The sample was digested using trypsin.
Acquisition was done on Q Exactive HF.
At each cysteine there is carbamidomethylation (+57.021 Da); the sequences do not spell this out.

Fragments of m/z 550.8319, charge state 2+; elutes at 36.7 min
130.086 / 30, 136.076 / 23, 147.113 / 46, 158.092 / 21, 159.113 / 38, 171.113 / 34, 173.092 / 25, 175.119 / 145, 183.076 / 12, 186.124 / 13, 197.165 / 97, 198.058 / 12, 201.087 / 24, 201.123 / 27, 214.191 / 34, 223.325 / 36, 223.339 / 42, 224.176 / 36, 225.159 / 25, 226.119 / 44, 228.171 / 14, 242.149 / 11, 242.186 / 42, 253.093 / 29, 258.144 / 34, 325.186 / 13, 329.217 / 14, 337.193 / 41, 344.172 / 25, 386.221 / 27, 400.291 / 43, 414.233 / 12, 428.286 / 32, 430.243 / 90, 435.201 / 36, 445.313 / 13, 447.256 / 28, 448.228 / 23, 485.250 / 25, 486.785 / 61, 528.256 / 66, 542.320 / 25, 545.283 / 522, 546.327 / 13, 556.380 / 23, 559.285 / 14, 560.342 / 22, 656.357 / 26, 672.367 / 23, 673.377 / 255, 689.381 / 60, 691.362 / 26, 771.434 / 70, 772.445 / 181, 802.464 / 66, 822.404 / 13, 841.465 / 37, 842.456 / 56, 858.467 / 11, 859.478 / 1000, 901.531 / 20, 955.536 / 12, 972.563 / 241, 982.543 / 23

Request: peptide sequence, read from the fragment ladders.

Taking the precursor at m/z 550.8319 with its charge of 2+, we get a neutral mass of 1099.649 Da.

y ions read from the C-terminal end; the starting point is water plus a proton (19.018):
y1 175.119: +156.101 = R
y3 448.228: +273.109 = possibly C(+57.02) + L/I, or S + W (order not shown)
y4 545.283: +97.055 = P
y5 673.377: +128.094 = K
y6 772.445: +99.068 = V
y7 859.478: +87.033 = S
y8 972.563: +113.085 = L/I
What remains between the final y ion and the whole peptide (MH+)? 128.09 = K

b series | from N-terminus | start H+ (1.007):
b2 242.186: +241.179 = possibly K + L/I (order not shown)
b3 329.217: +87.031 = S
b4 428.286: +99.069 = V
b5 556.380: +128.094 = K

Result: KLSVKP<gap 273.109>R, incomplete where a mass is shown. Mass does not tell L from I, so L stands for either.

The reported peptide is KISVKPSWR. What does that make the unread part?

273.109: SW, 273.111 by calculation
Peptide mass: 1099.650 Da (calculated).

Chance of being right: 99%
Labelled peaks: 158.092 y1-17 | 175.119 y1 | 201.123 internal IS | 214.191 a2 | 224.176 b2-18 | 225.159 b2-17 | 228.171 internal VK | 242.186 b2 | 329.217 b3 | 337.193 y5^2 | 344.172 y2-17 | 400.291 a4 | 428.286 b4 | 430.243 y7^2 | 448.228 y3 | 486.785 y8^2 | 528.256 y4-17 | 542.320 parent-17^2 | 545.283 y4 | 556.380 b5 | 656.357 y5-17 | 673.377 y5 | 772.445 y6 | 841.465 y7-18 | 842.456 y7-17 | 859.478 y7 | 955.536 y8-17 | 972.563 y8